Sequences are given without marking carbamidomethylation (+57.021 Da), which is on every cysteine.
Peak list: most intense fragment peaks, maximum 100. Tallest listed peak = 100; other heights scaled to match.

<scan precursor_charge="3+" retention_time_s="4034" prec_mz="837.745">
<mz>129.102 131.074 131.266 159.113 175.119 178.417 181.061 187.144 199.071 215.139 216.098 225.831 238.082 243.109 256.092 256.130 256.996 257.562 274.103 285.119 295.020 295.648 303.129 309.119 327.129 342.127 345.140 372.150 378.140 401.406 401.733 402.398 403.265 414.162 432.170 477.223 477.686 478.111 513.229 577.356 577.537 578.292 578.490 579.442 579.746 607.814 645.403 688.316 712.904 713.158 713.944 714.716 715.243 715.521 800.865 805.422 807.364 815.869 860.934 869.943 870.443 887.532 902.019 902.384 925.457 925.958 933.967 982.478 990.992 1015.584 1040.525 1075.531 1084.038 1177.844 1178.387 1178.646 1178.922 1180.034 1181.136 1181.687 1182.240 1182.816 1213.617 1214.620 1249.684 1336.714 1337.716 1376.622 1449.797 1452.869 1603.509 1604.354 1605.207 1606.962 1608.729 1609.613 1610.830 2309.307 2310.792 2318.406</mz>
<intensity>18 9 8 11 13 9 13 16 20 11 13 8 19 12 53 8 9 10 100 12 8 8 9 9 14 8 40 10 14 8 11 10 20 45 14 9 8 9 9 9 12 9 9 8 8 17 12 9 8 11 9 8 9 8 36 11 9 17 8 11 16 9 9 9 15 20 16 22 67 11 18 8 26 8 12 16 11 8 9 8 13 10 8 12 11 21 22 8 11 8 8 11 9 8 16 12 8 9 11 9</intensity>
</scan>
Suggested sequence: (+42.01)-SSGASVNQECLSAYQELK(+114.04)AGKK
Probability: 0.95
Bonds covered: 15 of 21
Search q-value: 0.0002
Protein match: Cofilin (A0A0F7SWB3)
Location: 2-23
Peaks accounted for: y4 (403.265), y5 (645.403), y7 (887.532), y8 (1015.584), y9 (1178.646), y10 (1249.684), y11 (1336.714), y12 (1449.797), y13²⁺ (805.422), y14²⁺ (869.943), y15²⁺ (933.967), y16²⁺ (990.992), y17²⁺ (1040.525), y18²⁺ (1084.038), b3 (274.103), b4 (345.140), b5 (432.170), b9 (902.384), y1-H2O (129.102), y14-H2O²⁺ (860.934), y15-NH3²⁺ (925.457), y16-NH3²⁺ (982.478), y18-NH3²⁺ (1075.531), b2-H2O (199.071), b3-H2O (256.092), b4-H2O (327.129), b5-H2O (414.162), b6-H2O (513.229), int. SGA (216.098), int. NQ (243.109), int. SGAS (303.129), int. NQE (372.150), y14²⁺ M+1 (870.443), y15-NH3²⁺ M+1 (925.958), y11 M+1 (1337.716)

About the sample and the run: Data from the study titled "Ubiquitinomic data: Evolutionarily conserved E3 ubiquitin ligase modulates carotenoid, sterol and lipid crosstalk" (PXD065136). Sample organism: Phaffia rhodozyma. Recorded for this sample: strain: CBS 6938; genotype: wild type; material: cells; time: 12 h culture; extract: K-ε-GG ubiquitin remnant peptide enrichment. The digestion used trypsin. Tandem mass spectra were obtained on Q Exactive HF-X by means of HCD fragmentation.